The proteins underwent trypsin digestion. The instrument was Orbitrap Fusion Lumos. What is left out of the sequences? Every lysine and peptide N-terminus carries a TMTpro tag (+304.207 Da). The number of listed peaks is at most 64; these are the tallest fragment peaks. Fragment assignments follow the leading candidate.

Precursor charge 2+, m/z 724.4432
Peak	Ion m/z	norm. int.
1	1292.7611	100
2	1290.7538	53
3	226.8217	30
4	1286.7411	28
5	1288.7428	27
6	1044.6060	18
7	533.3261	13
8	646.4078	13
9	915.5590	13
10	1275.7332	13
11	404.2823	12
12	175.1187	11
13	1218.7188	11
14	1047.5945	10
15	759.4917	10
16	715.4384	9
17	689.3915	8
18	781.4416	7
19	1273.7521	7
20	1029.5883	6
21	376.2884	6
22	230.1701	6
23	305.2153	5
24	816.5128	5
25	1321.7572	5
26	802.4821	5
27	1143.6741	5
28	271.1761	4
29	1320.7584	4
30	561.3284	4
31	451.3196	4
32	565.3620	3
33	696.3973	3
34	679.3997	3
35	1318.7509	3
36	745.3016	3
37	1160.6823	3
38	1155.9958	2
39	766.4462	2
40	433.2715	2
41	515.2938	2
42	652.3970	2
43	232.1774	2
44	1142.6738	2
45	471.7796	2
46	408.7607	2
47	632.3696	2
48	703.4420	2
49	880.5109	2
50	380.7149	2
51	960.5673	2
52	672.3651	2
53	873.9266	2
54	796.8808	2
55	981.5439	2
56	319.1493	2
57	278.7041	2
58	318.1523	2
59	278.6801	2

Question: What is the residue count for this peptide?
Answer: A total of 11 residues.

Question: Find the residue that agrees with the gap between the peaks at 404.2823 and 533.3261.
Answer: Spacing 129.0438 -> glutamine (Q) with deamidation, residue mass 129.0426.

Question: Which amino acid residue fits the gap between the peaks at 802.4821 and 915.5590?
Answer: gap=113.0769; residue=leucine or isoleucine (L/I); residue mass=113.0841

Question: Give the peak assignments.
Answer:
y1: 175.1187
y6: 632.3696
y7: 689.3915
y8: 802.4821
y9: 915.5590
y10: 1044.6060
b1: 404.2823
b2: 533.3261
b3: 646.4078
b4: 759.4917
b5: 816.5128
b7: 960.5673
b8: 1047.5945
b9: 1160.6823
y2-17: 271.1761
y7-17: 672.3651
b8-18: 1029.5883
b9-18: 1142.6738
a1: 376.2884
prec-18^2+: 715.4384
tag ion: 305.2153

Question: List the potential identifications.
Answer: VQ(deam)LLGSGSILR (prob. 99%)

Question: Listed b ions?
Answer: b1, b2, b3, b4, b5, b7, b8 and b9.

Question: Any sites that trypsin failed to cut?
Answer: The peptide contains none.